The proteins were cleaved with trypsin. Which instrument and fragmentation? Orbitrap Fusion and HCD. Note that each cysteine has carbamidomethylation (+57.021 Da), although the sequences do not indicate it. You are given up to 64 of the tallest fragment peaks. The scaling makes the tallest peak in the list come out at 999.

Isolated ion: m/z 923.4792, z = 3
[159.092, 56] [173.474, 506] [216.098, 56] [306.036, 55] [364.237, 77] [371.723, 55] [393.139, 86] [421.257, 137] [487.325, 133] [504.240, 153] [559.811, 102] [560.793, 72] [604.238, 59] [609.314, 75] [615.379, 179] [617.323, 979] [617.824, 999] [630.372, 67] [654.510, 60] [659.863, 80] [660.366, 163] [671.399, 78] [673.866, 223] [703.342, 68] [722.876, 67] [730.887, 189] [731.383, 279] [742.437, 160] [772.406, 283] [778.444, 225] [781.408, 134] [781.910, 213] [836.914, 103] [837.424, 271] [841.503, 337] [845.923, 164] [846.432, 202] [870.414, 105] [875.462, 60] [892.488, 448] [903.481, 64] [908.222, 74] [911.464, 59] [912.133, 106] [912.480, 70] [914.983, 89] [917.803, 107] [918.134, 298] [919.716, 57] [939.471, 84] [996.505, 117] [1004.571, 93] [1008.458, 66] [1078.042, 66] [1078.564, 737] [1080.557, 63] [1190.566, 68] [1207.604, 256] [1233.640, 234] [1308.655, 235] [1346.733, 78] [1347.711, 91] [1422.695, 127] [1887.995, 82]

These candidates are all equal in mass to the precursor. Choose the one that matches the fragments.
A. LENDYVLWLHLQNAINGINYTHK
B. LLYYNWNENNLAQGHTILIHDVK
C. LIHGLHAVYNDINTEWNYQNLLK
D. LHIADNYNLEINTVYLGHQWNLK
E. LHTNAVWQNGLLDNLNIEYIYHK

Answer: C
Matched b and y ions stand at 0 for A, 0 for B, 23 for C, 1 for D and 2 for E.

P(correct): 99%
Fragment ions: 617.824 b11++ 13C; 617.323 b11++; 1078.564 y8; 892.488 y7; 841.503 b8; 918.134 p-NH3+++ 13C; 772.406 b14-H2O++; 731.383 b13++ 13C; 837.424 b15-NH3++; 1207.604 y9; 1308.655 y10; 1233.640 b11; 778.444 y6; 673.866 b12++; 781.910 b14++ 13C; 846.432 b15++ 13C; 730.887 b13++; 615.379 y5; 845.923 b15++; 742.437 b7; 421.257 b4; 781.408 b14++; 487.325 y4; 1422.695 y11; 917.803 p-NH3+++; 836.914 b15-H2O++; 559.811 b10++; 1004.571 b9; 393.139 int(YND); 671.399 b6; 1346.733 b12; 364.237 b3; 703.342 y11-NH3++; 1190.566 y9-NH3; 875.462 y7-NH3; 159.092 imm(W); 216.098 int(NT); 371.723 b7++